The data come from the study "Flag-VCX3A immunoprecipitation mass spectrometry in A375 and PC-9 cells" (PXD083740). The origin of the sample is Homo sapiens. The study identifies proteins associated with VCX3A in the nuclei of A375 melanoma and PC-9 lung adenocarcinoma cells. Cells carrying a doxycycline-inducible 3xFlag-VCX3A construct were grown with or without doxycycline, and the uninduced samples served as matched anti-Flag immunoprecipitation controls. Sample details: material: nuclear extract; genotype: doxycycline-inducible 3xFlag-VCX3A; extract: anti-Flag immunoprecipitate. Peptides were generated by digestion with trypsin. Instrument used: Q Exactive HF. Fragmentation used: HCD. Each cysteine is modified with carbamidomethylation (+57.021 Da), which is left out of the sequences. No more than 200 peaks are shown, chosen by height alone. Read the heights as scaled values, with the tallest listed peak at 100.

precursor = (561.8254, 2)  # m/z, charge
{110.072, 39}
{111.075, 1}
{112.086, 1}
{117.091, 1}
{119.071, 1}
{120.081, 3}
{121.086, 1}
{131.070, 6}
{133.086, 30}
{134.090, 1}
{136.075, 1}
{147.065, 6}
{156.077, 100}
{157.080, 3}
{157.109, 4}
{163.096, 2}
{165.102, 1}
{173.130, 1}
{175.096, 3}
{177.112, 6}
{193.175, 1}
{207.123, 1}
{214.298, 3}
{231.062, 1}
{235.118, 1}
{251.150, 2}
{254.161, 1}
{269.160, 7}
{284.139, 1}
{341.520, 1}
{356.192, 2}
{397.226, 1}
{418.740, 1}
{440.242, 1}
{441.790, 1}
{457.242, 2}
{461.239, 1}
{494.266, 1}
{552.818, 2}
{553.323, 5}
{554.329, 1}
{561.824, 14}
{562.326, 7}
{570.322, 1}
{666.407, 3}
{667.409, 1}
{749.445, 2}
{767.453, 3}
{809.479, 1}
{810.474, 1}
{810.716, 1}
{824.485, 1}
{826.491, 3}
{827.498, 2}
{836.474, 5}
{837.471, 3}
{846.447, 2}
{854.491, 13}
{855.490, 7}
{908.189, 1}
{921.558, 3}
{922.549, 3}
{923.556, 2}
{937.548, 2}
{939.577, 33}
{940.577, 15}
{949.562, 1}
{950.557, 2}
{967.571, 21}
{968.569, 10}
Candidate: RPWILTSLH (0.99)
Calculated monoisotopic mass: 1121.6346 Da | Precursor mass error: +1.5 ppm | Share of listed intensity explained: 76% | Cleavages seen: 7 of 8 | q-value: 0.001 | Source protein: Coatomer subunit alpha (COPA, P53621) | Location: 21-29 | Precursor neutral mass: 1121.636 Da | Residues the ladder does not order: R1-P2
Assignments:
156.08  y1
269.16  y2
356.19  y3
457.24  y4
570.32  y5
254.16  b2
440.24  b3
553.32  b4
666.41  b5
767.45  b6
854.49  b7
967.57  b8
251.15  y2-H2O
749.45  b6-H2O
836.47  b7-H2O
418.74  b7-H2O++
949.56  b8-H2O
826.49  a7
939.58  a8
552.82  p-H2O++
561.82  p++
284.14  internal PW
397.23  internal PWI
110.07  imm(H)
112.09  imm(R-NH3)
111.08  imm(H) isotope
157.08  y1 isotope
554.33  b4 isotope
562.33  p++ isotope
667.41  b5 isotope
827.50  a7 isotope
837.47  b7-H2O isotope
855.49  b7 isotope
940.58  a8 isotope
968.57  b8 isotope